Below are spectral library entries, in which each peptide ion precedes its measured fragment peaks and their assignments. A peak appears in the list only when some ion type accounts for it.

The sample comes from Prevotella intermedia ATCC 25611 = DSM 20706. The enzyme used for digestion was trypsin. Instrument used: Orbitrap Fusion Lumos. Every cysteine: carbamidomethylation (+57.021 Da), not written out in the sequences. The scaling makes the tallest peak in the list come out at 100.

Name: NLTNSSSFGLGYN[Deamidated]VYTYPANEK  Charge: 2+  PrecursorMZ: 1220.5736
120.080 2 F immonium
129.102 4 y(1)-H2O
136.075 5 Y immonium
141.102 3 int(PA-CO)
147.113 5 y(1)
169.097 4 int(PA)
200.139 20 a(2)
202.082 6 int(NS)
211.107 3 b(2)-NH3
216.098 8 int(TN)
228.134 20 b(2)
244.092 5 int(NE)
258.144 6 y(2)-H2O
265.118 3 int(YT)
276.155 7 y(2)
283.140 8 int(PAN)
285.119 3 int(TNS-H2O)
292.130 2 int(SFG)
303.130 7 int(TNS)
311.171 9 b(3)-H2O
312.155 3 b(3)-NH3
329.181 7 b(3)
373.172 6 y(3)-NH3
390.198 13 y(3)
412.182 14 int(PANE)
425.213 3 b(4)-H2O
426.198 3 b(4)-NH3
461.235 6 y(4)
512.246 3 b(5)-H2O
513.228 2 b(5)-NH3
530.257 4 b(5)
540.278 4 y(5)-H2O
541.263 11 y(5)-NH3
558.288 100 y(5)
703.340 3 y(6)-H2O
721.351 17 y(6)
822.399 11 y(7)
833.379 3 b(8)-H2O
890.404 2 b(9)-H2O
891.389 2 b(9)-NH3
985.460 13 y(8)
986.458 14 y(8) isotope
1084.529 4 y(9)
1199.567 5 y(10)
1362.624 3 y(11)
1419.649 14 y(12)
1532.719 2 y(13)
1589.757 7 y(14)
1736.826 2 y(15)
1823.860 2 y(16)
Reliability: high, 95%

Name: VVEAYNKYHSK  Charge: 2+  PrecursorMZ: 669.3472
110.071 14 H immonium
129.102 54 y(1)-H2O
130.086 11 y(1)-NH3
136.076 14 Y immonium
147.112 15 y(1)
171.149 100 a(2)
199.144 58 b(2)
229.118 11 int(VE)
234.145 25 y(2)
328.186 10 b(3)
371.203 14 y(3)
534.268 16 y(4)
561.271 12 y(9)-H2O 2+
570.279 20 y(9) 2+
619.813 21 y(10) 2+
660.839 16 precursor-NH3 2+
662.362 11 y(5)
776.409 18 y(6)
939.468 29 y(7)
1010.507 42 y(8)
1104.539 14 b(9)
1139.547 66 y(9)
Reliability: very high, 99%

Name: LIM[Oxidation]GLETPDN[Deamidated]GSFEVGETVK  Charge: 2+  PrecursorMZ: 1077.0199
120.081 10 F immonium
129.102 40 y(1)-H2O
147.113 23 y(1)
199.181 21 a(2)
227.176 25 b(2)
229.155 14 y(2)-NH3
318.149 57 int(IM[Oxidation]G)
367.234 10 b(4)-CH4SO
374.211 26 b(3)
403.237 14 a(4)
431.233 47 b(4)
447.191 17 int(M[Oxidation]GLE)
533.294 52 y(5)
632.362 32 y(6)
710.415 12 b(7)-CH4SO
761.407 24 y(7)
908.470 17 y(8)
995.507 11 y(9)
1052.529 39 y(10)
1167.556 25 y(11)
1282.585 11 y(12)
1379.638 100 y(13)
1480.688 29 y(14)
1609.730 19 y(15)
1779.818 9 y(17)
Reliability: very high, 99%